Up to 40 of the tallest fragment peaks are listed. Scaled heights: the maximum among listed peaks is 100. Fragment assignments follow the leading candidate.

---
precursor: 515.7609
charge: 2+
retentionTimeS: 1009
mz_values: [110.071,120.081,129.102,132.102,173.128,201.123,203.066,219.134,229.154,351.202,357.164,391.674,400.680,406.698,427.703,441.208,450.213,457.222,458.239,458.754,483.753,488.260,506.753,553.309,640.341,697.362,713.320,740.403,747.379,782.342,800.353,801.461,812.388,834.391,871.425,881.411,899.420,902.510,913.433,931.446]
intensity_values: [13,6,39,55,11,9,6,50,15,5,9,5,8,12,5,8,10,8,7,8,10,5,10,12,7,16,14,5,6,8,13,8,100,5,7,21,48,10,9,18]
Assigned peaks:
mz,ion
132.102,y1 +L
219.134,y2 +S
834.391,y8
931.446,y9 +P
553.309,b5
640.341,b6 +S
697.362,b7 +G
812.388,b8 +D
406.698,b8++
899.420,b9 +S
450.213,b9++
201.123,y2-H2O
913.433,y9-H2O
457.222,y9-H2O++
881.411,b9-H2O
441.208,b9-H2O++
871.425,a9
506.753,precursor-H2O++
203.066,internal-DS
Rank 1: VPRAESGDSL
Chance of being right: 99%
Calculated mass: 1029.5091 Da | Precursor mass error: -1.8 ppm | Matched intensity: 66% | Backbone bonds with an ion: 7 of 9 | Source protein: Anillin (ANLN, Q9NQW6) | Protein positions: 653-662 | Protein's organism: Homo sapiens | Precursor neutral mass: 1029.507 Da | Order taken from the database: R3-E5

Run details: The sample was sourced from Homo sapiens. Sample conditions: strain: LP-1; material: cell line MHC class I immunopeptides; extract: sequential acetonitrile elution (mix). No protease was added before measurement. The mass spectrometer used was Q Exactive, with HCD as the fragmentation method.